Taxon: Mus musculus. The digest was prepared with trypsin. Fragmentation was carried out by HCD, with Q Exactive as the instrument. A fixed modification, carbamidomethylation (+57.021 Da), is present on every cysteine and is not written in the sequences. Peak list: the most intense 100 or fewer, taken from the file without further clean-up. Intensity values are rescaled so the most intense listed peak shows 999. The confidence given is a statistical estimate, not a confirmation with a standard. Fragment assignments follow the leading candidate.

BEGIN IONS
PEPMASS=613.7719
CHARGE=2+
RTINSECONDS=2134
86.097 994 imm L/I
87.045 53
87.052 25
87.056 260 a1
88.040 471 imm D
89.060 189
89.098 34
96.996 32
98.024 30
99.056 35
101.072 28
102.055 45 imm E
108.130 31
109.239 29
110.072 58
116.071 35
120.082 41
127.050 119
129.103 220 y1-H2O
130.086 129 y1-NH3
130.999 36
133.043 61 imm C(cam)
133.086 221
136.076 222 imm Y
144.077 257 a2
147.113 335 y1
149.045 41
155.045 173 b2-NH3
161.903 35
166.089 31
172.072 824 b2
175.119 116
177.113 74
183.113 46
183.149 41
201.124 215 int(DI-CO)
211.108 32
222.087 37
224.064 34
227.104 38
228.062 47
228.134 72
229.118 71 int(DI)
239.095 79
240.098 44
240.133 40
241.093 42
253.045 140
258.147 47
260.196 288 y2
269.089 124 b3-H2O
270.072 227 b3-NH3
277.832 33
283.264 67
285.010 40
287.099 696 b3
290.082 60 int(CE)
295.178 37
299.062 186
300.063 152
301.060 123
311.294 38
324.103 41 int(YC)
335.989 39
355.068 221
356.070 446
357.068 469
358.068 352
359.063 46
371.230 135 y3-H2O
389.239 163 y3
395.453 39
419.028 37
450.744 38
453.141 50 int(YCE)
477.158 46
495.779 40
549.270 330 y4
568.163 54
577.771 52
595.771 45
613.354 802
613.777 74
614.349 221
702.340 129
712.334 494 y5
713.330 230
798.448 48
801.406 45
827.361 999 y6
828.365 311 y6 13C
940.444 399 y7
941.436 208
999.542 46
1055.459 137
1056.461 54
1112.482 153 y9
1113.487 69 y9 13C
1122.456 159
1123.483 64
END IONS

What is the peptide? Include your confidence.
NGDIDYCELK 99%

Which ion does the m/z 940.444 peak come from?
At m/z 940.444 the ion is y7, which denotes the last 7 residues (IDYCELK), charge 1+.

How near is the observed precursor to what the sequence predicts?
Against the calculated m/z of 613.7715, the error is +0.6 ppm.

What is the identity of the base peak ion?
The signal at m/z 827.361 corresponds to y6, namely the last 6 residues (DYCELK), charge 1+.

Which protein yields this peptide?
Neurexin-3 (Nrxn3, Q6P9K9), residues 851 to 860; number of other genes with the same peptide: 1.